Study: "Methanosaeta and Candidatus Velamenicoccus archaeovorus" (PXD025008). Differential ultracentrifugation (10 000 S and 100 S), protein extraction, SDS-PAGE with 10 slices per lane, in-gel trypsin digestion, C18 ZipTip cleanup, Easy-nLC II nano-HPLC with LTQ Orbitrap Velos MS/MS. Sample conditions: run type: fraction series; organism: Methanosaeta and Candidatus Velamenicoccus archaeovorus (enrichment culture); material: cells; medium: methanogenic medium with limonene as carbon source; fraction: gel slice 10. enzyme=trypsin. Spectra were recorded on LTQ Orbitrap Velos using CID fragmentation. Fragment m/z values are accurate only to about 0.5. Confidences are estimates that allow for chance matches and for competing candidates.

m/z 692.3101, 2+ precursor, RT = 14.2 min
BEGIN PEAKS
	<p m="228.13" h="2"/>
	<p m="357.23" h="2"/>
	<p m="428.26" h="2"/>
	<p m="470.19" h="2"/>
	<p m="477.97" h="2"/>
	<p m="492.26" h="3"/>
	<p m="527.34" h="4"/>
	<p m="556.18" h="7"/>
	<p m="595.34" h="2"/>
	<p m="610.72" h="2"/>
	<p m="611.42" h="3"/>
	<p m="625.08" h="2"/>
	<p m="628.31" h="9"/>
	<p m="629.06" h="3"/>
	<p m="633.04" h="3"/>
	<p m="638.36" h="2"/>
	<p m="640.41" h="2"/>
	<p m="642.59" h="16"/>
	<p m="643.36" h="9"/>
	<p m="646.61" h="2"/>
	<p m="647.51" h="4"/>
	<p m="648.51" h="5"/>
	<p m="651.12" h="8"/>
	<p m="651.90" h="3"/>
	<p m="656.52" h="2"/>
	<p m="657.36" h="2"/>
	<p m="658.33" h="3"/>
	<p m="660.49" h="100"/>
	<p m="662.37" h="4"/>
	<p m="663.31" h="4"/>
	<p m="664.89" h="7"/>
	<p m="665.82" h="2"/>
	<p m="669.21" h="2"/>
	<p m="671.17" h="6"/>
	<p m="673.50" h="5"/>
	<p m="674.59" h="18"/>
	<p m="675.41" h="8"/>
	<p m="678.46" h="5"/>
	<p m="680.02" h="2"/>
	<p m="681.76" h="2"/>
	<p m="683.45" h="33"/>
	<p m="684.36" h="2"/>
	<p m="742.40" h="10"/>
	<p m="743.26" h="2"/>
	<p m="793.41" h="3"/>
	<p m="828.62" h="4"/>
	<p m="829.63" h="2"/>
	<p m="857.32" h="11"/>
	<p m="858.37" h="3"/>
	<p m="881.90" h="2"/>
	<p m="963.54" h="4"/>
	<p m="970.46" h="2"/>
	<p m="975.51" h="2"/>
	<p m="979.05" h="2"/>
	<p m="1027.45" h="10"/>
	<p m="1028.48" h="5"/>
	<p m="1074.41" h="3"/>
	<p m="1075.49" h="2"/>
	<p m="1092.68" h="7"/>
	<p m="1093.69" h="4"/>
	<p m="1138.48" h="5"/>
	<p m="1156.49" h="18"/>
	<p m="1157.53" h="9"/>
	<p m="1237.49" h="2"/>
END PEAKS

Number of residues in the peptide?
12 amino acid residues.

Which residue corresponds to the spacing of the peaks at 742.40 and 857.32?
The distance between the peaks is 114.92, which fits the residue mass of aspartate (D), 115.03.

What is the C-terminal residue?
K = lysine.

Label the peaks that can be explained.
683.45 = parent-H2O++; 1156.49 = y10; 642.59 = b6 or y11++; 857.32 = y7; 1027.45 = y9; 742.40 = y6; 1157.53 = y10 isotope; 556.18 = y4; 671.17 = y5; 1138.48 = y10-H2O; 1028.48 = y9 isotope; 828.62 = b8; 527.34 = b5; 858.37 = y7 isotope; 975.51 = b9; 357.23 = b3; 743.26 = y6 isotope; 1237.49 = b11; 970.46 = y8; 829.63 = b8 isotope

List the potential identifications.
VKEGIDADM[+15.9949]M[+15.9949]DK, secure